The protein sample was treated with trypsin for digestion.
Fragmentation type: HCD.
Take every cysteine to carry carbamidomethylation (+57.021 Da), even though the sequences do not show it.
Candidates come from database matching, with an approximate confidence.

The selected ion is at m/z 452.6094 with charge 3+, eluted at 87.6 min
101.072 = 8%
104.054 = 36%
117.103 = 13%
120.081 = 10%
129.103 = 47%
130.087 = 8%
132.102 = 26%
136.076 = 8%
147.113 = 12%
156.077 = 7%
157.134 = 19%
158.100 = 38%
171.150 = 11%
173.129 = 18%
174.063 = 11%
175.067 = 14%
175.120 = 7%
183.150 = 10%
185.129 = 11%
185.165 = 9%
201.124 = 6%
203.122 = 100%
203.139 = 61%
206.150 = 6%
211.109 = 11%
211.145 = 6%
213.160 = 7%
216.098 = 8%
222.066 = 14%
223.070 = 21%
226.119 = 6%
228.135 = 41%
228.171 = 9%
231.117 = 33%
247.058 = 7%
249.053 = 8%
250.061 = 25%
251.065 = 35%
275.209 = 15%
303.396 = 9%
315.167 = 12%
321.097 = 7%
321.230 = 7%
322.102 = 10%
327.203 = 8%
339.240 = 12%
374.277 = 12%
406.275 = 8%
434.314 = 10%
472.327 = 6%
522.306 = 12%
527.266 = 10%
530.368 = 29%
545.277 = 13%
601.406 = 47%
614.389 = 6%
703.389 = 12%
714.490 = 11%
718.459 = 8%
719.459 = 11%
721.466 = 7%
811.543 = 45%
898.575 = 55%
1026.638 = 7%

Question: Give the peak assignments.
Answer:
147.113	y1
275.209	y2
374.277	y3
530.368	y5
601.406	y6
714.490	y7
811.543	y8
406.275	y8++
898.575	y9
1026.638	y10
231.117	b2
545.277	b5
129.103	y1-H2O
130.087	y1-NH3
527.266	b5-H2O
203.122	a2
228.135	int(AGV)
315.167	int(VQS)
327.203	int(VVQ)
101.072	immonium Q
104.054	immonium M

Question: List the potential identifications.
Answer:
* MVVQSPLAGVVKK	confident, 99%